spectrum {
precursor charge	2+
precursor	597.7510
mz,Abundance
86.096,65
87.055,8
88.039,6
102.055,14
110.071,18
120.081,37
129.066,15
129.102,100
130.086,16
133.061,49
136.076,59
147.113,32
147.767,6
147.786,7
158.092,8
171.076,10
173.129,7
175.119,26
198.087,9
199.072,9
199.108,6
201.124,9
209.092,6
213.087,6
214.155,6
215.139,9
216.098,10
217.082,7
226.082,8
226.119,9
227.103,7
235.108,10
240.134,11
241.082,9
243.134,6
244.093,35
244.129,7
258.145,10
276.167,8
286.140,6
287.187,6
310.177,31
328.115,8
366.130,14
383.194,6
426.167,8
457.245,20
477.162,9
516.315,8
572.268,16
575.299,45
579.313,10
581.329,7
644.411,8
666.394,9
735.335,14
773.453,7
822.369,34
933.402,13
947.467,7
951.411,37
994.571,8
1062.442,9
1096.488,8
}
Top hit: N(+0.98)QESYDFYK
Assignment confidence: 0.85
Not ruled out: NQ(+0.98)ESYDFYK - 0.10
PTMs: deamidation on N1; Error: -0.2 ppm; Share of listed intensity explained: 50%; Backbone bonds with an ion: 7 of 8; Measured neutral mass: 1193.487 Da; Stretches of unproven order: N1-Q2
Assigned peaks under the best match: a1 88.039 | imm E 102.055 | imm F 120.081 | y1-H2O 129.102 | y1-NH3 130.086 | imm Y 136.076 | y1 147.113 | a2 216.098 | b2-H2O 226.082 | b2 244.093 | y2 310.177 | SYD internal 366.130 | YDF internal 426.167 | y3 457.245 | y4 572.268 | y5 735.335 | y6 822.369 | y7-H2O 933.402 | y7 951.411 | y8-NH3 1062.442

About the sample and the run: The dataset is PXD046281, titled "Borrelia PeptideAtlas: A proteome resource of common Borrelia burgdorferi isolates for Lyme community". Source species: Borreliella burgdorferi. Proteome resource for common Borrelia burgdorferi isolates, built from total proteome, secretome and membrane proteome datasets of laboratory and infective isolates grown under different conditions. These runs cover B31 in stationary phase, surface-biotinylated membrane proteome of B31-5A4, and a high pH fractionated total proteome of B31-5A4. Conditions of this sample: run type: fraction series; strain: B31-5A4; extract: total proteome, high pH reversed-phase fractionation; fraction: fraction 6.